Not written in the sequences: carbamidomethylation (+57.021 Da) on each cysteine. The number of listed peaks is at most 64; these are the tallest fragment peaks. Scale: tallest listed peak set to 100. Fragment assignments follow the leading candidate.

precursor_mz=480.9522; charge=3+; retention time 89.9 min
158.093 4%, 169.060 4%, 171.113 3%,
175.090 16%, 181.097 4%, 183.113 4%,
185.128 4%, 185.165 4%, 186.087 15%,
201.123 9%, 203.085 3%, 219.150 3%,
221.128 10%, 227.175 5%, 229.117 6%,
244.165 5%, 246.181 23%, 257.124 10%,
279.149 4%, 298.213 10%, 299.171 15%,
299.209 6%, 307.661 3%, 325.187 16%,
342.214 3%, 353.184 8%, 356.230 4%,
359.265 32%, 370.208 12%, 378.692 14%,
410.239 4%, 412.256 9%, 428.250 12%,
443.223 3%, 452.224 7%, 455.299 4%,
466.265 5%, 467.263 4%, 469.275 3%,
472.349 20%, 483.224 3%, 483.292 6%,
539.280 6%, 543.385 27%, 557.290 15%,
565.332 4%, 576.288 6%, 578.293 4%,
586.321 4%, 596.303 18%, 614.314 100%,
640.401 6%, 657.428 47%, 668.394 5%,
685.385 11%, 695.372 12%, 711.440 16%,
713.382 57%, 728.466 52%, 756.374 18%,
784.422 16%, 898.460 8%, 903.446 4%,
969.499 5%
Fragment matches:
246.18  y2
359.27  y3
472.35  y4
543.39  y5
657.43  y6
728.47  y7
299.21  b3
428.25  b4
557.29  b5
279.15  b5^2
614.31  b6
307.66  b6^2
713.38  b7
784.42  b8
898.46  b9
969.50  b10
640.40  y6-NH3
711.44  y7-NH3
410.24  b4-H2O
539.28  b5-H2O
596.30  b6-H2O
695.37  b7-H2O
586.32  a6
685.39  a7
158.09  int AN-CO
171.11  int GI
185.13  int AI
186.09  int AN
227.18  int IL
257.12  int ANA
298.21  int AIL
299.17  int NAI
370.21  int ANAI
412.26  int NAIL
Assignment: KGIEEGVANAILVK (very high)
Modifications: none; Theoretical neutral mass: 1439.8348 Da; Matched intensity: 76%; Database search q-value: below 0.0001; Protein: Enolase (eno, O66778); Species: Aquifex aeolicus; Neutral mass: 1439.835 Da; Order taken from the database: K1-I3, V13-K14

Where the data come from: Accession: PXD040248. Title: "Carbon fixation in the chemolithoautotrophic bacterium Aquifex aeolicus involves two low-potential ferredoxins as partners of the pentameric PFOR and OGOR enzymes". The sample derives from Aquifex aeolicus. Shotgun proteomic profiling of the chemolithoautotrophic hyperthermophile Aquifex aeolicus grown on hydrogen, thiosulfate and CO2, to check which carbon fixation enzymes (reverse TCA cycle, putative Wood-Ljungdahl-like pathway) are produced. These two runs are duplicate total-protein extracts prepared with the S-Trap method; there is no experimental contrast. Sample details: strain: VF5; material: cells; medium: SME mineral medium with H2/CO2 and thiosulfate; time: late exponential phase; extract: soluble fraction. The digesting enzyme was trypsin. The fragmentation method was HCD, and the measurements were made on Q Exactive.